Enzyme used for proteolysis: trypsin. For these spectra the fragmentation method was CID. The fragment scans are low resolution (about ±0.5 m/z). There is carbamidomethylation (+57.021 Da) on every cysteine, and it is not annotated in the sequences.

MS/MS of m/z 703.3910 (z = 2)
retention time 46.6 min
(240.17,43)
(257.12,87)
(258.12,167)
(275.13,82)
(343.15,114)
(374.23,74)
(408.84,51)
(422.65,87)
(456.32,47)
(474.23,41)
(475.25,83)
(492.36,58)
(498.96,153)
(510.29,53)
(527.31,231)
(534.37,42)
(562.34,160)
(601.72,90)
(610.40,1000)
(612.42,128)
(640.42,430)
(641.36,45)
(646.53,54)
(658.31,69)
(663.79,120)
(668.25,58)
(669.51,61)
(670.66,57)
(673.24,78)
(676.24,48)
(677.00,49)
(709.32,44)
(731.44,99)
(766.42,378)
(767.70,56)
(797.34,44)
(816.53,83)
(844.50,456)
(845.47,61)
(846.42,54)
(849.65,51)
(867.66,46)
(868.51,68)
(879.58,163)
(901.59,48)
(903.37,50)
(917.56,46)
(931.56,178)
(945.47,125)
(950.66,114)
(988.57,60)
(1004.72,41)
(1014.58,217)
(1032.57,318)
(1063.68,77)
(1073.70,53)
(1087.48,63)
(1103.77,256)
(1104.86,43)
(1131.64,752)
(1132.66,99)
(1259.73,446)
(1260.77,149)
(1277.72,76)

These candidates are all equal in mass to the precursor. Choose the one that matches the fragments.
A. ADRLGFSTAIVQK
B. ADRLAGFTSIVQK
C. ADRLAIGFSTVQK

C

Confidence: 99%
Explained peaks: 275.13 -> y2+; 374.23 -> y3+; 475.25 -> y4+; 562.34 -> y5+; 709.32 -> y6+; 766.42 -> y7+; 879.58 -> y8+; 950.66 -> y9+; 1063.68 -> y10+; 610.40 -> y11++; 343.15 -> b3+; 456.32 -> b4+; 527.31 -> b5+; 640.42 -> b6+; 844.50 -> b8+; 931.56 -> b9+; 1032.57 -> b10+; 1131.64 -> b11+; 1259.73 -> b12+; 257.12 -> y2-H2O+; 258.12 -> y2-NH3+; 510.29 -> b5-NH3+; 1014.58 -> b10-H2O+; 612.42 -> a6+; 669.51 -> a7+; 816.53 -> a8+; 641.36 -> b6+ M+1; 845.47 -> b8+ M+1; 1132.66 -> b11+ M+1; 1260.77 -> b12+ M+1